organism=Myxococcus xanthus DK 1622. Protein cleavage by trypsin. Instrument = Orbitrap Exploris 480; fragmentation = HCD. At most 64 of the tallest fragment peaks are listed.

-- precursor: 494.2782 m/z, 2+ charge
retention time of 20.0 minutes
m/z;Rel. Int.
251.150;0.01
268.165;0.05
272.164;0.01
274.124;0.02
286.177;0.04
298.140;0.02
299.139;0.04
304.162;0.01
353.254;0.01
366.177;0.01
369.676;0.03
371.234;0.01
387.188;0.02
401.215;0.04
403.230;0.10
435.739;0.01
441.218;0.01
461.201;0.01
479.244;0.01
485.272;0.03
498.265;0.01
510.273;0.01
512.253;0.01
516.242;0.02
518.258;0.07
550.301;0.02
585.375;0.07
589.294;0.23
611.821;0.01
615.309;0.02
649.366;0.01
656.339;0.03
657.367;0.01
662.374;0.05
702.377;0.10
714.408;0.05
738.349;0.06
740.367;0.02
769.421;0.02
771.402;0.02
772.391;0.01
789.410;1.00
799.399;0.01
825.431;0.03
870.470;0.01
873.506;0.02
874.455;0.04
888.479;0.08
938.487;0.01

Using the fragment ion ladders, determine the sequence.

Neutral mass 986.542 Da (precursor m/z 494.2782, 2+).

y series, C-terminal residue first, counted from water plus a proton (19.018):
y2 304.162: +285.144 = a gap (could be E + R, or V + W, in either order)
y3 403.230: +99.068 = V
y4 518.258: +115.028 = D
y5 589.294: +71.036 = A
y6 702.377: +113.083 = L/I
y7 789.410: +87.033 = S
y8 888.479: +99.069 = V
Going from the last y ion to the whole peptide (MH+): 99.07 = V

Sequence with mass gaps: VVSLADV{285.144}. L is written for L/I.

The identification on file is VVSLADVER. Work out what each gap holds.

285.144: ER, 285.144 by calculation
Peptide mass: 986.540 Da (calculated).

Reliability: 99%
What each peak is:
268.165  b3-H2O
286.177  b3
304.162  y2
387.188  int. SLAD
403.230  y3
435.739  y8-H2O^2
485.272  precursor-H2O^2
518.258  y4
589.294  y5
702.377  y6
771.402  y7-H2O
772.391  y7-NH3
789.410  y7
870.470  y8-H2O
888.479  y8